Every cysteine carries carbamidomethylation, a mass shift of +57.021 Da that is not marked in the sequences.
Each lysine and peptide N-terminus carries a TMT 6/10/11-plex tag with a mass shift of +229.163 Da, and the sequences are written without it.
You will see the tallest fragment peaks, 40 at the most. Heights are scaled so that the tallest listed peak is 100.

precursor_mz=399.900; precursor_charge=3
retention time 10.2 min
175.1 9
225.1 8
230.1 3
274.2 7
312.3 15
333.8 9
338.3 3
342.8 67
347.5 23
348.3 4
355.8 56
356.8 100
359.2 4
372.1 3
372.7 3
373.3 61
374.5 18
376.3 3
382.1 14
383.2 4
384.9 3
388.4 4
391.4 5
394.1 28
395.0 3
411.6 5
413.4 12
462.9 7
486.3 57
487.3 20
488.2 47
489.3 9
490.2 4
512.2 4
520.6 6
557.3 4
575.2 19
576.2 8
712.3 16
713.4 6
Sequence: EESHIVVR, high
Monoisotopic mass: 1196.6716 Da
Explained intensity: 72%
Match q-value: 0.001
From protein: Alpha-galactosidase (melA, P06720)
Location: 47-54
Organism: Escherichia coli
Observed mass: 1196.678 Da
Cleavage: one end was not made by the enzyme
Order taken from the database: none
Peaks accounted for: y1 175.1 | y2 274.2 | y3 373.3 | y4 486.3 | y5^2 312.3 | y6^2 355.8 | b1 359.2 | b2 488.2 | b3 575.2 | b4 712.3 | b4^2 356.8 | b5^2 413.4 | b6^2 462.9 | b7^2 512.2 | b3-18 557.3 | precursor-18^3 394.1 | y4 13C 487.3 | b2 13C 489.3 | b3 13C 576.2 | b4 13C 713.4

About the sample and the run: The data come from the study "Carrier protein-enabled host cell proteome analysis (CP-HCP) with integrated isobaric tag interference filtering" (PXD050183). Sample organism: Escherichia coli. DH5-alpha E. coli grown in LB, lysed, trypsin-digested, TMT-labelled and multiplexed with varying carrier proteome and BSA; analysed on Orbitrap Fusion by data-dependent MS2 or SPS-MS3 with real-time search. The sample: strain: DH5-alpha; material: cell lysate digest; medium: LB broth. Proteolytic enzyme: trypsin. Spectra were recorded on Orbitrap Fusion using CID fragmentation. Fragment masses are of low resolution, good to about 0.5 m/z.